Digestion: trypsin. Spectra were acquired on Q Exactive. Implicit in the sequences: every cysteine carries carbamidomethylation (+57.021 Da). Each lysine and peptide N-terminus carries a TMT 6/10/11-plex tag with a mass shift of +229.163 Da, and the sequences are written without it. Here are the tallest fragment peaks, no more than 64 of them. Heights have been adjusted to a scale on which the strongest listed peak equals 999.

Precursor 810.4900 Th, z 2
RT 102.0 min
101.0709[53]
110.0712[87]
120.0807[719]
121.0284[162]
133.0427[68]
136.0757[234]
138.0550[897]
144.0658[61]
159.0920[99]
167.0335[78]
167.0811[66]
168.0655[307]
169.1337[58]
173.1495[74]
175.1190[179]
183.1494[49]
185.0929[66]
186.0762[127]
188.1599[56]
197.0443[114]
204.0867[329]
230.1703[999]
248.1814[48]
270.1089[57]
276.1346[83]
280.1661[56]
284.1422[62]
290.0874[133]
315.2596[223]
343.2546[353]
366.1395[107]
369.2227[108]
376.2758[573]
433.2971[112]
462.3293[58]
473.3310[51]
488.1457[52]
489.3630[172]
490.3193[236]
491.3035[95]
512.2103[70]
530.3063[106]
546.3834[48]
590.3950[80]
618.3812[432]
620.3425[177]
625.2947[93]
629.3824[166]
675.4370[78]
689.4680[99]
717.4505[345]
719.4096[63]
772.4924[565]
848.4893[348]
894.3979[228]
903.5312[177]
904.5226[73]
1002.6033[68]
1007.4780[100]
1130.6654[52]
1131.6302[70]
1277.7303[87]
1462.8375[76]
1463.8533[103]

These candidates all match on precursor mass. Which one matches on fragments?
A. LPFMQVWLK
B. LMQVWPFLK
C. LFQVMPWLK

C, which is LFQVMPWLK.

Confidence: 0.99
Fragment assignments: 101.07 imm Q | 120.08 imm F | 159.09 imm W | 230.17 cleaved tag | 276.13 int(FQ) | 284.14 int(PW) | 315.26 a1 | 343.25 b1 | 376.28 y1 | 462.33 a2 | 489.36 y2 | 490.32 b2 | 618.38 b3 | 675.44 y3 | 717.45 b4 | 772.49 y4 | 848.49 b5 | 903.53 y5 | 1002.60 y6 | 1130.67 y7 | 1131.63 b7 | 1277.73 y8